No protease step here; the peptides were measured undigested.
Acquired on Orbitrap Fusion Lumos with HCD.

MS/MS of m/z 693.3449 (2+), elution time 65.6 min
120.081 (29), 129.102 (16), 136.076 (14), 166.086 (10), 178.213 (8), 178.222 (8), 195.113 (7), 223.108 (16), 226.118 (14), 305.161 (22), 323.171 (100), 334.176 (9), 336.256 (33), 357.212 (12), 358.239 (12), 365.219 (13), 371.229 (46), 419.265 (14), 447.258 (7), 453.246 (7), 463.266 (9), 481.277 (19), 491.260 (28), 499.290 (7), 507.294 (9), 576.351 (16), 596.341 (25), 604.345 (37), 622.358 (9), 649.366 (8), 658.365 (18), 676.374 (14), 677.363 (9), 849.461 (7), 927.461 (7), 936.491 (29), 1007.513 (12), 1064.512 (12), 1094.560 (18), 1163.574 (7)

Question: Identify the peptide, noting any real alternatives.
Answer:
  SGFSASSGRGLGVGF	0.99

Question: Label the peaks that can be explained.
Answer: 166.086 is y1, 223.108 is y2, 849.461 is y9, 936.491 is y10, 1094.560 is y12, 1064.512 is b12, 1163.574 is b13, 120.081 is imm(F)

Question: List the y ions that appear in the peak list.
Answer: y1, y2, y9, y10 and y12.

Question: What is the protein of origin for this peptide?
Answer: Keratin, type II cytoskeletal 5 (KRT5, P13647), residues 551 to 565.

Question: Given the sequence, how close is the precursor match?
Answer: Theoretical m/z 693.3440; mass error +1.2 ppm.